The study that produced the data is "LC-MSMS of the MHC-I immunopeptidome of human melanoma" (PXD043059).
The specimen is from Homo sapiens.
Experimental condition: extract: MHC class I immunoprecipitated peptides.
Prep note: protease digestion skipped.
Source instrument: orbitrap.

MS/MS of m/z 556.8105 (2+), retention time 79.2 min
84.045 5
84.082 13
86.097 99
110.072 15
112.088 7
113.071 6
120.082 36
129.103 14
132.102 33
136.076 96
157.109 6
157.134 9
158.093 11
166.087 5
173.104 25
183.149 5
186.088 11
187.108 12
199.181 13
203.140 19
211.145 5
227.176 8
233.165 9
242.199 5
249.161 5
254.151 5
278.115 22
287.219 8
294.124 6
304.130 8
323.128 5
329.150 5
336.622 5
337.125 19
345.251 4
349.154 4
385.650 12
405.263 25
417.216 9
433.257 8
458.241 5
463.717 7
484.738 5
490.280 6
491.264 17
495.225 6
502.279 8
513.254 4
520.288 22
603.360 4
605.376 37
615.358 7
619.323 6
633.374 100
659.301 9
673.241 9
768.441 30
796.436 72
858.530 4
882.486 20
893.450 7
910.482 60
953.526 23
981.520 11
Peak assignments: y1+ +L 132.102; y2+ +A 203.140; b3+ +RYL 433.257; b4+ +S 520.288; b5+ +L 633.374; b6+ +Y 796.436; b7+ +N 910.482; b8+ +A 981.520; b8++ 491.264; b4-H2O+ 502.279; b5-H2O+ 615.358; b7-NH3+ 893.450; a3+ 405.263; a5+ 605.376; a6+ 768.441; a7+ 882.486; a8+ 953.526; NA-CO internal 158.093; NA internal 186.088; YN internal 278.115; YNA internal 349.154; imm L/I 86.097; imm R-NH3 112.088; imm Y 136.076
Possible sequences: {"RYLSLYNAL": "very high, 99%"}
Theoretical neutral mass: 1111.6026 Da
Error: +3.5 ppm
Explained intensity: 68%
Residues the ladder does not order: R1-L3